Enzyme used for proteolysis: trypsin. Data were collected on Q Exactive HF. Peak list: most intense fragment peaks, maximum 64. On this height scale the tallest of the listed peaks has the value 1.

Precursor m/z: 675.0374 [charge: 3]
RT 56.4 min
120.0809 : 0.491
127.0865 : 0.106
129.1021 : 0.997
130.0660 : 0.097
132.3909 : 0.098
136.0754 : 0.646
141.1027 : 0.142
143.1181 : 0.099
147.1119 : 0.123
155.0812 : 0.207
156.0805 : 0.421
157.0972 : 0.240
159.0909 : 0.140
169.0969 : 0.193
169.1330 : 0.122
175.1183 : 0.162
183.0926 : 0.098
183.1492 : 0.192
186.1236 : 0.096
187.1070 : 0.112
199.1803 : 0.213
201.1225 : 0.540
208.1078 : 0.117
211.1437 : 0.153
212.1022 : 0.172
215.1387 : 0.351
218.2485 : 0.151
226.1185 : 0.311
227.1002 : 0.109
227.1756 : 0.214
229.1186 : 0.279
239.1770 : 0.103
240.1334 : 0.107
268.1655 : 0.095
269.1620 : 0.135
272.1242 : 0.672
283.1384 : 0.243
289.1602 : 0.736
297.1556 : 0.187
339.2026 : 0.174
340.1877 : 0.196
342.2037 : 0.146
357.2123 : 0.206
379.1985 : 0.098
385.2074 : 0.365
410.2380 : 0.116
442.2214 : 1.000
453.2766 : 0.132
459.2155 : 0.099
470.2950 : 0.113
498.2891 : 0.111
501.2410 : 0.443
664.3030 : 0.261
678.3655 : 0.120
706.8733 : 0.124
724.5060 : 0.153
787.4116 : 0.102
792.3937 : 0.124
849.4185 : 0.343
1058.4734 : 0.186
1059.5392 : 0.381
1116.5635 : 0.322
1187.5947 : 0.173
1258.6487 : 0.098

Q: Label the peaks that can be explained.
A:
GP-CO internal: 127.0865
a2: 129.1021
imm(Y): 136.0754
PA-CO internal: 141.1027
GP internal: 155.0812
b2: 157.0972
PA internal: 169.0969
y1: 175.1183
PL-CO internal: 183.1492
GK internal: 186.1236
IL-CO internal: 199.1803
DI-CO internal: 201.1225
PL internal: 211.1437
GPA internal: 226.1185
IL internal: 227.1756
DI internal: 229.1186
PAA internal: 240.1334
LGP internal: 268.1655
b3: 272.1242
y3: 289.1602
GPAA internal: 297.1556
LGPA internal: 339.2026
DIL internal: 342.2037
a4: 357.2123
b4: 385.2074
a5: 470.2950
b5: 498.2891
y5: 501.2410
y6: 664.3030
y14++: 678.3655
y15++: 706.8733
y7: 792.3937
y8: 849.4185
y10: 1059.5392
y11: 1116.5635
y12: 1187.5947
y13: 1258.6487

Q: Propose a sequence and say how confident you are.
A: GVDILLGPAAGPLGKYPDGGR
Reliability: confident, 99%

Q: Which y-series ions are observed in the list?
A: y1, y3, y5, y6, y7, y8, y10, y11, y12, y13, y14 and y15.

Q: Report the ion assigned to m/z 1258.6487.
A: That peak, m/z 1258.6487, is y13: the last 13 residues (AAGPLGKYPDGGR), charge 1+.

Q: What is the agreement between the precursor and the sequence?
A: We calculate m/z 675.0372, so the error is +0.3 ppm.

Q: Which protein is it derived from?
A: Probable beta-glucosidase A (bglA, Q4WJJ3, Aspergillus fumigatus), residues 147 to 167; it is shared, with other genes numbering 4.